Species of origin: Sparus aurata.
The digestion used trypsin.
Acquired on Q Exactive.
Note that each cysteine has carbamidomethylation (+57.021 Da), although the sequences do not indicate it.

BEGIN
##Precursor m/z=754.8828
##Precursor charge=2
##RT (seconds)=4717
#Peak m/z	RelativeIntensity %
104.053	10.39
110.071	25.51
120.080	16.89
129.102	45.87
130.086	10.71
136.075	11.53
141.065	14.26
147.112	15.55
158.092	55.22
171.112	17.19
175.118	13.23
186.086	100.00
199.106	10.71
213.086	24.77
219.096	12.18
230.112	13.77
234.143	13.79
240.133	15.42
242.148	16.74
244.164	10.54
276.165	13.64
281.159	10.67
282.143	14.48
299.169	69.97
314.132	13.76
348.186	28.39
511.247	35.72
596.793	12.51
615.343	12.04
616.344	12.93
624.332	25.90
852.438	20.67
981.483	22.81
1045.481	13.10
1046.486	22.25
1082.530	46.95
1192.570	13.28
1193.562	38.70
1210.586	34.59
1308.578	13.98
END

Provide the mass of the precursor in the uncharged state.
Using (m/z − 1.00728) × 2, the mass is 1507.751 Da.

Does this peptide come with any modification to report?
The answer is no.

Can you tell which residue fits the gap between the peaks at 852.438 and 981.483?
Difference 129.045, in line with glutamate (E) (residue mass 129.043).

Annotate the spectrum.
b2+ = 186.086; b3+ = 299.169; a2+ = 158.092; y9+ = 1082.530; y1-H2O+ = 129.102; y10-NH3+ = 1193.562; y4+ = 511.247; y10+ = 1210.586; y3+ = 348.186; y5+ = 624.332; y8+ = 981.483; y7+ = 852.438; internal-IQ = 242.148; y1+ = 147.112; b3-NH3+ = 282.143; y2+ = 234.143; internal-QT = 230.112; y10-H2O+ = 1192.570; y10-H2O++ = 596.793; imm(Y) = 136.075; y1-NH3+ = 130.086; b3-H2O+ = 281.159

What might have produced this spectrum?
NAIQTEVELYNSK [0.99]

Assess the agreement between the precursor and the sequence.
Theoretical m/z = 754.8832, thus error = -0.5 ppm.

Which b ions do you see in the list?
b2 and b3.

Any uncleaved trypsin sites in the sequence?
Zero missed sites.

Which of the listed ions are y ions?
y1, y2, y3, y4, y5, y7, y8, y9 and y10.